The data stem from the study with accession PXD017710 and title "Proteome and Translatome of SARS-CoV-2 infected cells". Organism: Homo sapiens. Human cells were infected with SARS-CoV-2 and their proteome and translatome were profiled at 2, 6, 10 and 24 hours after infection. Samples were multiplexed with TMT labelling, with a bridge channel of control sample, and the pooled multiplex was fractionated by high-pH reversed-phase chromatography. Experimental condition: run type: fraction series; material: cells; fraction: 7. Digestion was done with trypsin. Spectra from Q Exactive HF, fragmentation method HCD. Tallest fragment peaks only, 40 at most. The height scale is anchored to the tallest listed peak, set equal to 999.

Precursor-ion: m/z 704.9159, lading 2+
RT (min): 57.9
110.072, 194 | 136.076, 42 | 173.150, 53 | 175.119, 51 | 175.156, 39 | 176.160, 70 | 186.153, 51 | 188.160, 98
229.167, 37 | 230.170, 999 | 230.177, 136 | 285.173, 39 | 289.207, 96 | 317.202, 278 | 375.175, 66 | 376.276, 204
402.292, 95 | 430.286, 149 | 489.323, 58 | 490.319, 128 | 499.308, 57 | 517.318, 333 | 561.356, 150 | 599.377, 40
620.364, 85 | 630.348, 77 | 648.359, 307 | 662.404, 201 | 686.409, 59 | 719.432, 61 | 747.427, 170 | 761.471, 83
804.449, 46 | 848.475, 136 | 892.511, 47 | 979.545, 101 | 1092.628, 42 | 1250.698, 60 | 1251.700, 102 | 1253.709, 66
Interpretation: [+229.1629]-SLSMVTANK[+229.1629] - near certain
Chemical formula: C55[13C]8H111N13[15N]2O18S
Error: +0.8 ppm
Explained intensity: 76%
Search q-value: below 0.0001
Protein's organism: Homo sapiens
Observed mass: 1407.817 Da
Order not fixed by the main ion series: none
Fragment annotation:
ion	m/z
whole tag	230.170
a1	289.207
b1	317.202
y1	376.276
a2	402.292
b2	430.286
a3	489.323
y2	490.319
b3-H2O	499.308
b3	517.318
y3	561.356
a4	620.364
b4-H2O	630.348
b4	648.359
y4	662.404
a5	719.432
b5	747.427
y5	761.471
b6	848.475
y6	892.511
y7	979.545
y8	1092.628